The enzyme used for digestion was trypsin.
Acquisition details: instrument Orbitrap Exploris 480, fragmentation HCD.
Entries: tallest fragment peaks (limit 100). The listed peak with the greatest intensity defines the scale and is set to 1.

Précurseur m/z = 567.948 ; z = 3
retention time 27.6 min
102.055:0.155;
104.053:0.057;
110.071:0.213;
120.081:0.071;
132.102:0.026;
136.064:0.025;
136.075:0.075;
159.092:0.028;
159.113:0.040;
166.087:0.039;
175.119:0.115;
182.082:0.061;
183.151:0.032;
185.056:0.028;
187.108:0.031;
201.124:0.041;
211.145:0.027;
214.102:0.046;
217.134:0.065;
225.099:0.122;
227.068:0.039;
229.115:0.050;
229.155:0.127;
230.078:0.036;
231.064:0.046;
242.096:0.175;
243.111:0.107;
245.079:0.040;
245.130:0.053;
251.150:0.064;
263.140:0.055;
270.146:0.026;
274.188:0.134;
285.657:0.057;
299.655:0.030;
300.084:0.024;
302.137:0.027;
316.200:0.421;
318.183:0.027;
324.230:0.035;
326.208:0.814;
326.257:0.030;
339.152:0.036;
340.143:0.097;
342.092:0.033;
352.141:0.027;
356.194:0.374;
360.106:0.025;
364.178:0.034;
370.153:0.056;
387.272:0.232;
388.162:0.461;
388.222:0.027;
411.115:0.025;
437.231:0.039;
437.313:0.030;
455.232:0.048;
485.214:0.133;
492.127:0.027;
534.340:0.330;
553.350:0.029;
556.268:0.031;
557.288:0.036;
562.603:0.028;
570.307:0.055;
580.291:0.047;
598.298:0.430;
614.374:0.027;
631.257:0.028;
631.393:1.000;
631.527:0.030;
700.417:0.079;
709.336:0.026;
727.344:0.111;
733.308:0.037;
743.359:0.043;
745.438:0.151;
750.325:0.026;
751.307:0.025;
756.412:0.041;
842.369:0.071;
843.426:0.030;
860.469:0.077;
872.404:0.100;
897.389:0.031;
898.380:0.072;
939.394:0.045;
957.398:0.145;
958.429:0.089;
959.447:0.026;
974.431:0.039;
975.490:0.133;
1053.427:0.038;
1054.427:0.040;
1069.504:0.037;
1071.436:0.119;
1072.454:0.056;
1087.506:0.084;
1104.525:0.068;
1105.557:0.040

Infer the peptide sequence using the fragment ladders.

For precursor m/z 567.948 and charge 3+: neutral mass 1700.822 Da.

The y series is read from the C-terminus and starts from water plus a proton (19.018):
y1 175.119: +156.101 = R
y2 274.188: +99.069 = V
y3 387.272: +113.084 = L/I
y4 534.340: +147.068 = F
y5 631.393: +97.053 = P
y6 745.438: +114.045 = N
y7 860.469: +115.031 = D
y8 975.490: +115.021 = D
y9 1104.525: +129.035 = E
MH+ exceeds the last y ion by 597.30, corresponding to a gap, not read here

Reading the b ions from the N-terminus, with a proton (1.007) as the start:
b2 225.099: +224.092 = a gap (could be H + S, in either order)
b3 388.162: +163.063 = Y
b4 485.214: +97.052 = P
b5 598.298: +113.084 = L/I
b6 727.344: +129.046 = E
b7 842.369: +115.025 = D
b8 957.398: +115.029 = D
b9 1071.436: +114.038 = N

These steps get as far as <gap 224.092>YPLEDDNPFLVR, leaving the gaps open. Any L could be I.

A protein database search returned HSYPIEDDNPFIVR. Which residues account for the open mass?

224.092 = HS (calculated 224.091)
Its calculated mass is 1700.816 Da, and the precursor gives 1700.822.

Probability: 99%
Peak annotations:
- 175.119: y(1) +R
- 274.188: y(2) +V
- 387.272: y(3) +I
- 534.340: y(4) +F
- 631.393: y(5) +P
- 316.200: y(5)++
- 745.438: y(6) +N
- 860.469: y(7) +D
- 975.490: y(8) +D
- 1104.525: y(9) +E
- 225.099: b(2) +HS
- 388.162: b(3) +Y
- 485.214: b(4) +P
- 243.111: b(4)++
- 598.298: b(5) +I
- 299.655: b(5)++
- 727.344: b(6) +E
- 364.178: b(6)++
- 842.369: b(7) +D
- 957.398: b(8) +D
- 1071.436: b(9) +N
- 1087.506: y(9)-NH3
- 370.153: b(3)-H2O
- 580.291: b(5)-H2O
- 709.336: b(6)-H2O
- 939.394: b(8)-H2O
- 1053.427: b(9)-H2O
- 570.307: a(5)
- 183.151: internal PI-CO
- 211.145: internal PI
- 217.134: internal PF-CO
- 227.068: internal ED-H2O
- 230.078: internal DN
- 245.079: internal ED
- 245.130: internal PF
- 342.092: internal EDD-H2O
- 360.106: internal EDD
- 102.055: E immonium
- 110.071: H immonium
- 120.081: F immonium
- 136.075: Y immonium
- 1054.427: b(9)-H2O iso1